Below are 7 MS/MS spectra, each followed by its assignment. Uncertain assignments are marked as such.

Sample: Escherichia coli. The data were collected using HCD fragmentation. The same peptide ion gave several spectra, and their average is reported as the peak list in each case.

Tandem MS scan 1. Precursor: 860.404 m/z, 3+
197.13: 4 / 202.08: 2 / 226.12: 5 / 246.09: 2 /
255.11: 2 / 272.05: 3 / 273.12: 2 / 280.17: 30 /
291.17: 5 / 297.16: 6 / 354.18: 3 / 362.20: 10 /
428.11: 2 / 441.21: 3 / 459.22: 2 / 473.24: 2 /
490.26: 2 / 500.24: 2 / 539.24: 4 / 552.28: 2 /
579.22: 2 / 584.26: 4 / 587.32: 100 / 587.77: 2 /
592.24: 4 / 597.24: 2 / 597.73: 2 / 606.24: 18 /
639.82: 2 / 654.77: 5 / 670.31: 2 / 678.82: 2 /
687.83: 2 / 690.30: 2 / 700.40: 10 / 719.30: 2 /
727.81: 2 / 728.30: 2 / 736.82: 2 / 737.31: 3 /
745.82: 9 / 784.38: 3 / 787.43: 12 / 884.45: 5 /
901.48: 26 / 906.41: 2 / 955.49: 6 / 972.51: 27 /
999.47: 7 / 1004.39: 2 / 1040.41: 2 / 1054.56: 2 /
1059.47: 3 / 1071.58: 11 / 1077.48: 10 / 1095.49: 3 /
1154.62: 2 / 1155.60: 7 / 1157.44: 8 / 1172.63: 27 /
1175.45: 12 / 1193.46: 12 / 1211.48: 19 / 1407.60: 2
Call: MS(ph)QTVHFQGN(deam)PVTVANSIPQAGSK - 0.55; MSQT(ph)VHFQGN(deam)PVTVANSIPQAGSK - 0.45
The site of the modification is ambiguous.
Interpreted peaks (first sequence): 197.13 PV internal; 202.08 NS internal; 226.12 PQ internal; 255.11 ANS-H2O internal; 273.12 ANS internal; 291.17 y3; 297.16 PQA internal; 354.18 PQAG internal; 362.20 y4; 441.21 PQAGS internal; 473.24 y5-NH3; 490.26 y5; 587.32 y6; 700.40 y7; 787.43 y8; 884.45 y9-NH3; 901.48 y9; 955.49 y10-NH3; 972.51 y10; 1054.56 y11-NH3; 1071.58 y11; 1154.62 y12-H2O; 1155.60 y12-NH3; 1172.63 y12

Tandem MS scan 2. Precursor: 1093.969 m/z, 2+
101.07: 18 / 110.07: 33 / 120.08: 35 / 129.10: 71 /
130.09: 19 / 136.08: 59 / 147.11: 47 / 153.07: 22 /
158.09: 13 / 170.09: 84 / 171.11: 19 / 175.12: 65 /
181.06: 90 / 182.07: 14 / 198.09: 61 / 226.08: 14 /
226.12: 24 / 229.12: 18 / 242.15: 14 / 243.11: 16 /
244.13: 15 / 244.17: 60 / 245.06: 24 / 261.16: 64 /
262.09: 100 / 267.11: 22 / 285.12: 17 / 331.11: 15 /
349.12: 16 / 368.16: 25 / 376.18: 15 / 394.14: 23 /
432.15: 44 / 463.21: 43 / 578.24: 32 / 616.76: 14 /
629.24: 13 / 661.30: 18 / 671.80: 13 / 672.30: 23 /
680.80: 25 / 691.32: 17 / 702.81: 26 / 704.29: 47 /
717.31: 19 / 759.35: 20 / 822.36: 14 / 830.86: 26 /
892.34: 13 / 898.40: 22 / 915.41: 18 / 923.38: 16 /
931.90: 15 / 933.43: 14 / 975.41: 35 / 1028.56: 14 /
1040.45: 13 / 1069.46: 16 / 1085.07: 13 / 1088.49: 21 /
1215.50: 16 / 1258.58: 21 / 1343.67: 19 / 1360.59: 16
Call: NM(ox)STYVDYIINQIDSDNK with a potassium ion in place of a proton (+37.956 Da) (unlocalised) - 0.99
Interpreted peaks: 101.07 imm Q; 129.10 y1-H2O; 130.09 y1-NH3; 136.08 imm Y; 147.11 y1; 198.09 b2-CH4SO; 244.13 y2-NH3; 245.06 b2-NH3; 261.16 y2; 262.09 b2; 285.12 b3-CH4SO; 331.11 b3-H2O; 349.12 b3; 376.18 y3; 432.15 b4-H2O; 463.21 y4; 578.24 y5; 691.32 y6; 915.41 y8-H2O; 933.43 y8

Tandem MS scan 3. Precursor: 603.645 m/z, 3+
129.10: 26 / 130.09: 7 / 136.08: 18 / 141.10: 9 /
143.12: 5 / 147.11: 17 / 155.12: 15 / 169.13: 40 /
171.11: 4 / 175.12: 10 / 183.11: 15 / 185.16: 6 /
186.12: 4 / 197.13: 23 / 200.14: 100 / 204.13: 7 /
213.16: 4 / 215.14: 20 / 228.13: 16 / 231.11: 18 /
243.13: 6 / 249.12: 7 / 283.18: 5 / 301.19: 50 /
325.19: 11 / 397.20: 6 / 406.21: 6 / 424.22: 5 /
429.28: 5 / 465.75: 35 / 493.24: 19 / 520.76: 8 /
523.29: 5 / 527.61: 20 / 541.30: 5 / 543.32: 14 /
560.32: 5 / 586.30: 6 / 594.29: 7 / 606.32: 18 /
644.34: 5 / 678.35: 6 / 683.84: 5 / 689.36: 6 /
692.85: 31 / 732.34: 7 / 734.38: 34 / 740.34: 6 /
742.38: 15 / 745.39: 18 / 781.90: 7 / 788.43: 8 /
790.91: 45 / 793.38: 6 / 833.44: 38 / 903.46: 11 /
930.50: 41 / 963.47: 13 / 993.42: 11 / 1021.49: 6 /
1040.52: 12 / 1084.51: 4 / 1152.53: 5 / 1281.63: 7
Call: N(deam)IPVGSTVHN(deam)VEMKPGK - 0.99
Elemental formula: C78H129N21O26S | Monoisotopic mass: 1807.9138 Da
Interpreted peaks: 129.10 y1-H2O; 130.09 y1-NH3; 147.11 y1; 186.12 y2-H2O; 204.13 y2; 283.18 y3-H2O; 301.19 y3; 429.28 y4; 520.76 y9++; 527.61 y15+++; 541.30 PVGSTV internal; 560.32 y5; 683.84 y13-H2O++; 689.36 y6; 692.85 y13++; 742.38 y14++; 781.90 y15-H2O++; 788.43 y7; 790.91 y15++; 903.46 y8; 1021.49 b10; 1040.52 y9

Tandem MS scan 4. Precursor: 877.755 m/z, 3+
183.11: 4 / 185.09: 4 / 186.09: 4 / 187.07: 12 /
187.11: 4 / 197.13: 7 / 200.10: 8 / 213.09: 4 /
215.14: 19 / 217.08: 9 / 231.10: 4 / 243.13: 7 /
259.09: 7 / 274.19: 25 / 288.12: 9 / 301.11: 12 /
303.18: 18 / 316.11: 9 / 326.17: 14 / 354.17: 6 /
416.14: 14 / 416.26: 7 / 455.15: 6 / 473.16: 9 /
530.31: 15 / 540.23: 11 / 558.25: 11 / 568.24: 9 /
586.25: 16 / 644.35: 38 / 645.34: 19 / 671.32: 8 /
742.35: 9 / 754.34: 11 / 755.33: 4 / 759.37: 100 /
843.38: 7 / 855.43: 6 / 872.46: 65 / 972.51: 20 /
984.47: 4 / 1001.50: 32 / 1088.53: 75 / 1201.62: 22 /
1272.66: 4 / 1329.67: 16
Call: N(deam)ANDGISVAQTTEGALSEINN(deam)NLQR - 0.40; N(deam)ANDGISVAQTTEGALSEIN(deam)NNLQR - 0.30; NAN(deam)DGISVAQTTEGALSEINN(deam)NLQR - 0.15; NAN(deam)DGISVAQTTEGALSEIN(deam)NNLQR - 0.10
The site of the modification is ambiguous.
Interpreted peaks (first sequence): 186.09 AN internal; 187.07 b2; 187.11 SV internal; 200.10 AQ internal; 213.09 TE-H2O internal; 215.14 EI-CO internal; 217.08 SE internal; 231.10 TE internal; 243.13 EI internal; 288.12 TEG internal; 301.11 b3; 303.18 y2; 416.14 b4; 416.26 y3; 455.15 b5-H2O; 473.16 b5; 530.31 y4; 558.25 a6; 568.24 b6-H2O; 586.25 b6; 742.35 y6-NH3; 759.37 y6; 843.38 b9; 855.43 y7-NH3; 872.46 y7; 984.47 y8-NH3; 1001.50 y8; 1088.53 y9; 1201.62 y10; 1272.66 y11; 1329.67 y12

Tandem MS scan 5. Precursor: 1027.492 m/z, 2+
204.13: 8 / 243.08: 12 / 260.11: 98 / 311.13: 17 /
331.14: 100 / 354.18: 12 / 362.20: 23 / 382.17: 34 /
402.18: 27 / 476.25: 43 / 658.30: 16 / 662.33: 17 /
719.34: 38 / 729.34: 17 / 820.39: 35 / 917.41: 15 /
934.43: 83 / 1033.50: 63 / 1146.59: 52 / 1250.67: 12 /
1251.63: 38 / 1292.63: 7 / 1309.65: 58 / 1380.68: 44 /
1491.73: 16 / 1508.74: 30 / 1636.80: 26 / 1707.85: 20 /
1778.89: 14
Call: M(ox)QAAGAQAYLVNTGWNGTGK - 0.99
Elemental formula: C88H136N26O29S | Monoisotopic mass: 2052.9687 Da
Interpreted peaks: 204.13 y2; 354.18 b4-CH4SO; 362.20 y4; 476.25 y5; 662.33 y6; 719.34 y7; 820.39 y8; 917.41 y9-NH3; 934.43 y9; 1033.50 y10; 1146.59 y11; 1292.63 y12-NH3; 1309.65 y12; 1380.68 y13; 1491.73 y14-NH3; 1508.74 y14; 1636.80 y16; 1707.85 y17; 1778.89 y18

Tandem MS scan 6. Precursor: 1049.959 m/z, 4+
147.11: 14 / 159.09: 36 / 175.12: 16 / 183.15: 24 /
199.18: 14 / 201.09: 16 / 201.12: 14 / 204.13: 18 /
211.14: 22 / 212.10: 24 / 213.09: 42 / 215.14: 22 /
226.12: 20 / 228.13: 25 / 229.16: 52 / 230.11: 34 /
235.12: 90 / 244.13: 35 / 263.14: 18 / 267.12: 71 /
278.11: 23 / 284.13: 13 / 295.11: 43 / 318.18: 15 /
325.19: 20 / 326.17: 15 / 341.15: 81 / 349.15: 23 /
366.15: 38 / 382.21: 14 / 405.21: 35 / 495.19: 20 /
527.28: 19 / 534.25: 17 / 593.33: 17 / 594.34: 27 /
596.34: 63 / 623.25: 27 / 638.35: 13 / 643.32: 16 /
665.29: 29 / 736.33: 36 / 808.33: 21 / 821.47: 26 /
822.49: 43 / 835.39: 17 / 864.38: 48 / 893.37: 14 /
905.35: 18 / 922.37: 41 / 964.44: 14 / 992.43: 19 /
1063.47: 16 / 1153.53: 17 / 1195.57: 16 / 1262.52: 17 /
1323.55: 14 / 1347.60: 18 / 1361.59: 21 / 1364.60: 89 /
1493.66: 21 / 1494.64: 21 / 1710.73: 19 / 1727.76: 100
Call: MYAEQGGANPDQVLN(deam)MTWN(deam)YAIPHEPSSEEVAMESNGK - 0.90; MYAEQGGAN(deam)PDQVLN(deam)MTWNYAIPHEPSSEEVAMESNGK - 0.05
The site of the modification is ambiguous.
Elemental formula: C179H266N46O65S3 | Monoisotopic mass: 4195.8085 Da
Interpreted peaks (first sequence): 147.11 y1; 159.09 imm W; 183.15 IP-CO internal; 201.09 AE internal; 204.13 y2; 211.14 IP internal; 212.10 NP internal; 213.09 PD internal; 228.13 QV internal; 235.12 PH internal; 267.12 a2; 295.11 b2; 318.18 y3; 341.15 PDQ internal; 366.15 b3; 405.21 y4; 495.19 b4; 534.25 y5; 623.25 b5; 665.29 y6; 736.33 y7; 808.33 b8; 835.39 y8; 864.38 y16++; 905.35 b9-NH3; 922.37 b9; 964.44 y9; 1262.52 b12; 1347.60 y13-NH3; 1361.59 b13; 1364.60 y13; 1493.66 y14; 1494.64 y14 isotope; 1710.73 y16-NH3; 1727.76 y16

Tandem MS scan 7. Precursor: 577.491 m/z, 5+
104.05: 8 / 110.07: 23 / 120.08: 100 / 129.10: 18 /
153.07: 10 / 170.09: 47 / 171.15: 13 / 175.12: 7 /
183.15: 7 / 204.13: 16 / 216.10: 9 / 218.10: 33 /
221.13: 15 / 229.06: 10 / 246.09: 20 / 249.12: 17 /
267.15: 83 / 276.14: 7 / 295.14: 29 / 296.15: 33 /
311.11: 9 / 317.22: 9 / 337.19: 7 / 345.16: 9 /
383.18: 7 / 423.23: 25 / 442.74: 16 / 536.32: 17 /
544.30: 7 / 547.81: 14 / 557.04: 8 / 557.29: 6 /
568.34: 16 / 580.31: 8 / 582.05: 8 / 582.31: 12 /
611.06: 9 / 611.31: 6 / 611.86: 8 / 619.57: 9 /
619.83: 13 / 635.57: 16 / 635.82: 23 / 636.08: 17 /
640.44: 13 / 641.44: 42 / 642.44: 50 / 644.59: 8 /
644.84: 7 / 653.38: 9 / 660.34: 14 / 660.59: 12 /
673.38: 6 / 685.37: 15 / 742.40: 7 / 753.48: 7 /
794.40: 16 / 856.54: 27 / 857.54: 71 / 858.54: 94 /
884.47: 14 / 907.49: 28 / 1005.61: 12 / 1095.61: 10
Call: NMVVDTHDINDFIM(ox)KPLPNHLFTR - 0.90
Elemental formula: C128H199N35O37S2 | Monoisotopic mass: 2882.4208 Da
Interpreted peaks: 104.05 imm M; 110.07 imm H; 120.08 imm F; 175.12 y1; 218.10 a2; 229.06 b2-NH3; 246.09 b2; 337.19 y5++; 345.16 b3; 423.23 y3; 442.74 y7++; 536.32 y4; 547.81 y9++; 582.31 y14+++; 611.86 y10++; 653.38 y11-CH4SO++; 673.38 y5; 685.37 y11++; 884.47 y7